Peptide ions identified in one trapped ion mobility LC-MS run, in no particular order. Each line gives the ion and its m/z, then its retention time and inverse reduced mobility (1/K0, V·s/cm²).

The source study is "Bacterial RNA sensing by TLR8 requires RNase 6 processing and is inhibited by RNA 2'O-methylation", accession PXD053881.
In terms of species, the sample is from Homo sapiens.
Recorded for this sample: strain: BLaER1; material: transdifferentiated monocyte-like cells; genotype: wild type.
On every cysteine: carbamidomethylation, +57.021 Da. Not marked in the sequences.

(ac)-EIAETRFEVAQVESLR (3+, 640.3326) RT 65.9 min; 1/K0 = 0.869
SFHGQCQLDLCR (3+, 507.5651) RT 26.1 min; 1/K0 = 0.771
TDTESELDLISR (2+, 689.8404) RT 53.7 min; 1/K0 = 0.962
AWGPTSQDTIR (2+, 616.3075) RT 31.2 min; 1/K0 = 0.932
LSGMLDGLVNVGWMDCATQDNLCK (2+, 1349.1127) RT 88.8 min; 1/K0 = 1.370
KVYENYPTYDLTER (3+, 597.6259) RT 39.9 min; 1/K0 = 0.836
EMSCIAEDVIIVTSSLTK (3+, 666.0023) RT 93.6 min; 1/K0 = 0.925
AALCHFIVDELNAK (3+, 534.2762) RT 66.5 min; 1/K0 = 0.785
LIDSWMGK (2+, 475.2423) RT 45.6 min; 1/K0 = 0.808
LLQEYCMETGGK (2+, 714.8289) RT 35.8 min; 1/K0 = 0.991
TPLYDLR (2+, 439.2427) RT 35.6 min; 1/K0 = 0.829
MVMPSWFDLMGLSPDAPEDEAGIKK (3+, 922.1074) RT 89.9 min; 1/K0 = 0.993
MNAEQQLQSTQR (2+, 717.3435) RT 18.5 min; 1/K0 = 0.957
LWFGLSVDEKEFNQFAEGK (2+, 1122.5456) RT 84.7 min; 1/K0 = 1.338
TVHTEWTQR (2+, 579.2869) RT 9.9 min; 1/K0 = 0.908
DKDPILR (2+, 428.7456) RT 10.0 min; 1/K0 = 0.765
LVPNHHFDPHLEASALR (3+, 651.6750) RT 37.5 min; 1/K0 = 0.863
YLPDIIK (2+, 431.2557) RT 49.7 min; 1/K0 = 0.792
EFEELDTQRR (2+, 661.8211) RT 19.5 min; 1/K0 = 0.956
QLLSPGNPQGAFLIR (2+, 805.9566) RT 71.3 min; 1/K0 = 1.075
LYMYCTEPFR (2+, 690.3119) RT 58.8 min; 1/K0 = 0.973
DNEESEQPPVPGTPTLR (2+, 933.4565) RT 47.1 min; 1/K0 = 1.084
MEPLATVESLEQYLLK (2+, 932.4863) RT 94.6 min; 1/K0 = 1.138
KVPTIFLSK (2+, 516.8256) RT 37.2 min; 1/K0 = 0.833
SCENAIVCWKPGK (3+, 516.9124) RT 35.7 min; 1/K0 = 0.796
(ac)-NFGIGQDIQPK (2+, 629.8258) RT 62.4 min; 1/K0 = 0.918
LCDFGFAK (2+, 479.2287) RT 42.6 min; 1/K0 = 0.839
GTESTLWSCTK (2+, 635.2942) RT 30.5 min; 1/K0 = 0.907
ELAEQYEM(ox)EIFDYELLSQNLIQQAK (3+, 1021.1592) RT 92.5 min; 1/K0 = 1.174
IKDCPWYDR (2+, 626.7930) RT 22.9 min; 1/K0 = 0.927
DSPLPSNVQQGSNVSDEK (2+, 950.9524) RT 32.0 min; 1/K0 = 1.110